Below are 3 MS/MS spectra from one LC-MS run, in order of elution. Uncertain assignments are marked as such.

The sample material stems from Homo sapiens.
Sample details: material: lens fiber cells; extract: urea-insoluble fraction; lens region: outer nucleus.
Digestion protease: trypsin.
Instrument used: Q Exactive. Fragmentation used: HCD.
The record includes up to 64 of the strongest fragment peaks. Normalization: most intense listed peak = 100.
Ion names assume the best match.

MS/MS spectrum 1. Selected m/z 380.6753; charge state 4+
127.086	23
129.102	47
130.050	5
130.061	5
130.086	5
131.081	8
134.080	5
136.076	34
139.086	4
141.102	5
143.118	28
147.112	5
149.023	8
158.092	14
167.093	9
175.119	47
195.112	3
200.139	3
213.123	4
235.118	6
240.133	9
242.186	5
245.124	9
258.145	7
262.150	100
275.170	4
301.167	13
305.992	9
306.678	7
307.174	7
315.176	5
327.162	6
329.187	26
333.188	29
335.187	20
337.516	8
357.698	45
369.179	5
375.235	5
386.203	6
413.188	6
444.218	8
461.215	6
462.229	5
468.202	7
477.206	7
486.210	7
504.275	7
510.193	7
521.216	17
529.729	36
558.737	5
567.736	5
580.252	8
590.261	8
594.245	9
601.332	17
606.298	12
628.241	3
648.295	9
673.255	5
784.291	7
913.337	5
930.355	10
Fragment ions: y1 at 175.119 | y2 at 262.150 | y3 at 333.188 | y4 at 462.229 | y6 at 648.295 | y8++ at 486.210 | b2 at 258.145 | b3 at 386.203 | b8++ at 529.729 | b9++ at 594.245 | y1-NH3 at 158.092 | y2-NH3 at 245.124 | y3-H2O at 315.176 | y4-H2O at 444.218 | y8-H2O++ at 477.206 | y9-H2O++ at 558.737 | b2-H2O at 240.133 | b3-NH3 at 369.179 | b8-NH3++ at 521.216 | EH[Carbamidomethyl]AD internal at 510.193 | imm. Y at 136.076
Likeliest peptide: KEQYEH[Carbamidomethyl]ADEASR
Probability: 0.50
Competing matches: KEQYE[Carbamidomethyl]HADEASR (0.20)
Positional isomers that this scan does not fully resolve.

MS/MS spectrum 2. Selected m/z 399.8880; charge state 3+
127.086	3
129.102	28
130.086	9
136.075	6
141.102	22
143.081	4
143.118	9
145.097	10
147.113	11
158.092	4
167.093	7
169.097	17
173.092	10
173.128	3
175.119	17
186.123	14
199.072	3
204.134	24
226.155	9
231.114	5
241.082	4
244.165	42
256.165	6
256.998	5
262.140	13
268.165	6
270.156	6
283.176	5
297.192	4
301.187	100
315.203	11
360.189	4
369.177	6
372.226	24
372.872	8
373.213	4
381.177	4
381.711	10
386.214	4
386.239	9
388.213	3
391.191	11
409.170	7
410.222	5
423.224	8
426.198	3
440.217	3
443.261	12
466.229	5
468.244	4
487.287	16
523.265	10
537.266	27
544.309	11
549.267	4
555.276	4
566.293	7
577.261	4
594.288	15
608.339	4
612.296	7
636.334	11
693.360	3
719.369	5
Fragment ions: y1 at 147.113 | y2 at 244.165 | y3 at 315.203 | y4 at 386.239 | y5 at 487.287 | b5 at 612.296 | y1-H2O at 129.102 | y1-NH3 at 130.086 | y2-H2O at 226.155 | y3-H2O at 297.192 | b3-H2O at 426.198 | b5-H2O at 594.288 | b6-H2O at 693.360
Likeliest peptide: [Carbamidomethyl]-EEKPAVTAAPK
Probability: 0.20
Competing matches: EEK[Carbamidomethyl]PAVTAAPK (0.15); EE[Carbamidomethyl]KPAVTAAPK (0.05)
Positional isomers that this scan does not fully resolve.

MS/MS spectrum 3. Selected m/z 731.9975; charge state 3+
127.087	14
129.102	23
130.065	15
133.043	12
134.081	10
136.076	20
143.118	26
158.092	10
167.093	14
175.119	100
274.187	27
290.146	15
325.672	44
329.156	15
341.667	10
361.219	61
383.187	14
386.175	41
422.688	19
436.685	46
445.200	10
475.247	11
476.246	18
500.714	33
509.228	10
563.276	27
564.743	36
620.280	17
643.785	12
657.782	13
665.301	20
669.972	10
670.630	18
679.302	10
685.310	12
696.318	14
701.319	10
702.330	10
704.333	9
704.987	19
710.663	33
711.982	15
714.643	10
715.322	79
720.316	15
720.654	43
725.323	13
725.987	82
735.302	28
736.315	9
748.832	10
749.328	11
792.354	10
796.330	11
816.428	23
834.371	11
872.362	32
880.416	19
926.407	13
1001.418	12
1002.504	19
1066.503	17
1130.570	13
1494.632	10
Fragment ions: y1 at 175.119 | y2 at 274.187 | y3 at 361.219 | y4 at 476.246 | y5 at 563.276 | y8 at 880.416 | y9 at 1066.503 | b3 at 386.175 | b5 at 620.280 | b6 at 735.302 | b7 at 872.362 | b7++ at 436.685 | b8++ at 500.714 | b9++ at 564.743 | b10++ at 657.782 | y1-NH3 at 158.092 | y9-CH4SO at 1002.504 | b17-H2O++ at 1001.418 | precursor-CH4SO+++ at 710.663 | precursor-H2O+++ at 725.987 | imm. Y at 136.076
Likeliest peptide: [Carbamidomethyl]-RGDYADHQQWM[Oxidation]GLSDSVR
Probability: 0.60
Competing matches: RGD[Carbamidomethyl]YADHQQWM[Oxidation]GLSDSVR (0.10)
Positional isomers that this scan does not fully resolve.